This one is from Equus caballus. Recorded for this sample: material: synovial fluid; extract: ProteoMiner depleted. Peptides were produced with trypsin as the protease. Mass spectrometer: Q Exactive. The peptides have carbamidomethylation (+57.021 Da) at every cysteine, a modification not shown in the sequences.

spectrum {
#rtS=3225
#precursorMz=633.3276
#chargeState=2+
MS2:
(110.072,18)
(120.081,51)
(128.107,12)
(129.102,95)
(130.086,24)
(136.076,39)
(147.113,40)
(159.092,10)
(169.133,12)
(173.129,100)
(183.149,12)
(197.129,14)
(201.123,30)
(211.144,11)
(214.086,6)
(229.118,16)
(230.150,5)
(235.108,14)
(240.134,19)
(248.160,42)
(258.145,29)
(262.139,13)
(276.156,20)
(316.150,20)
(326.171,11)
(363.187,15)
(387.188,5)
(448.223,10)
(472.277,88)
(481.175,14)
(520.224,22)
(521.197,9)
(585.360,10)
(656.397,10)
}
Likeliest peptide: SLDFM(+15.99)AIPVEK (firm, 99%)
Mods: oxidation on M5 | Theoretical neutral mass: 1264.6373 Da | Protein: Alpha-2-macroglobulin (A2M, F6QAD8) | Protein positions: 826-836 | Species: Equus caballus | Measured neutral mass: 1264.641 Da | Stretches of unproven order: S1-L2, F4-M5, P8-V9
Peak annotations:
147.113	y1+
276.156	y2+
472.277	y4+
585.360	y5+
656.397	y6+
201.123	b2+
316.150	b3+
129.102	y1-H2O+
130.086	y1-NH3+
258.145	y2-H2O+
173.129	a2+
169.133	internal-PV-CO
183.149	internal-IP-CO
197.129	internal-PV
211.144	internal-IP
229.118	internal-LD
326.171	internal-PVE
481.175	internal-DFM(+15.99)A
120.081	immonium F